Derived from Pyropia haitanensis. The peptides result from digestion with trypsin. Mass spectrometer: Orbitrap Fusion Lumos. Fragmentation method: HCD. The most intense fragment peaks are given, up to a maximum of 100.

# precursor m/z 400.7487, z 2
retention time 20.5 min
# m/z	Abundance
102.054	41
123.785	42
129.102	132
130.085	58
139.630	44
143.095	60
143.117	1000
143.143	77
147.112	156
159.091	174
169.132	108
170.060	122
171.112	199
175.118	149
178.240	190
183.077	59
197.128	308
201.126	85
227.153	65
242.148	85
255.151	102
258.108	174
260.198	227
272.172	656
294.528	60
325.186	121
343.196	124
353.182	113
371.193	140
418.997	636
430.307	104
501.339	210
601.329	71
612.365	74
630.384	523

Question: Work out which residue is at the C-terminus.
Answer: K (lysine).

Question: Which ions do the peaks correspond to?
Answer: 147.11 = y1, 260.20 = y2, 430.31 = y4, 501.34 = y5, 630.38 = y6, 171.11 = b2, 371.19 = b4, 129.10 = y1-H2O, 130.09 = y1-NH3, 612.37 = y6-H2O, 353.18 = b4-H2O, 143.12 = a2, 343.20 = a4, 242.15 = int(AGL), 258.11 = int(EAG), 102.05 = imm(E)

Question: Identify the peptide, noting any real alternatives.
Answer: {"AVEAGLLK": "98%"}